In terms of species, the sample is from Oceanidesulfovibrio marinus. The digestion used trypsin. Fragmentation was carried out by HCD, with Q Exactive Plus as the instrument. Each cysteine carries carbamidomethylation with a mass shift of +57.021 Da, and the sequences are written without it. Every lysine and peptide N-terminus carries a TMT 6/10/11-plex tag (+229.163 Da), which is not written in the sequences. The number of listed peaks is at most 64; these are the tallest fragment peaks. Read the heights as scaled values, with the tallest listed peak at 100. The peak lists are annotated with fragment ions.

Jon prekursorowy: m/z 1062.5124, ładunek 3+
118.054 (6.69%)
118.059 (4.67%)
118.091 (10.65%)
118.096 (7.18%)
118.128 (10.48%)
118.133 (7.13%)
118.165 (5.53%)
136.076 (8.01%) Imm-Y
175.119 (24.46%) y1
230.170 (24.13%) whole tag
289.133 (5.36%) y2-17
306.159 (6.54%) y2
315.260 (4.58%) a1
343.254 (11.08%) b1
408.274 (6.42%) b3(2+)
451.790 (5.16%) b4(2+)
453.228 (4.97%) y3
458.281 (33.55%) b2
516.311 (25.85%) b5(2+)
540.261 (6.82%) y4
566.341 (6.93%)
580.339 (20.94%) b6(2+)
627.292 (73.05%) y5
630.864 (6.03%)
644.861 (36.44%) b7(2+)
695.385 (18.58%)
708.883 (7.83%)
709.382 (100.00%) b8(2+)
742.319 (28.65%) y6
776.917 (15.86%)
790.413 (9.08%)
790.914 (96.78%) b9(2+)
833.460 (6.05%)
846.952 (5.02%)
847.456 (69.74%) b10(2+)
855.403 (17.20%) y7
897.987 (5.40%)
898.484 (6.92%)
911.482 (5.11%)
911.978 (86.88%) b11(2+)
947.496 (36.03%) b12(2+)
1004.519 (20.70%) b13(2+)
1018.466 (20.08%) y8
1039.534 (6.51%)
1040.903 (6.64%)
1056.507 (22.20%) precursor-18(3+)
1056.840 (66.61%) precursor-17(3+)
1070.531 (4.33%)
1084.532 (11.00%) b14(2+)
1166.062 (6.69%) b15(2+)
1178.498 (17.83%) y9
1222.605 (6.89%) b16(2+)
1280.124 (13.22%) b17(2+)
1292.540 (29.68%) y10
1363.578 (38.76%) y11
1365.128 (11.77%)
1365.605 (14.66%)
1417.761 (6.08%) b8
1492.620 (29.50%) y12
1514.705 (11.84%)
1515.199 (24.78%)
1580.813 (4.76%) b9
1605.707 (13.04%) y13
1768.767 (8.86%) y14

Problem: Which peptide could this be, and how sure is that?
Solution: {"IDKSEQEEYLEANCYIDSSFMR": "firm, 99%"}

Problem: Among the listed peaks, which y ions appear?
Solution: y1, y2, y3, y4, y5, y6, y7, y8, y9, y10, y11, y12, y13 and y14.

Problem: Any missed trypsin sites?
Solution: 1, namely after K3.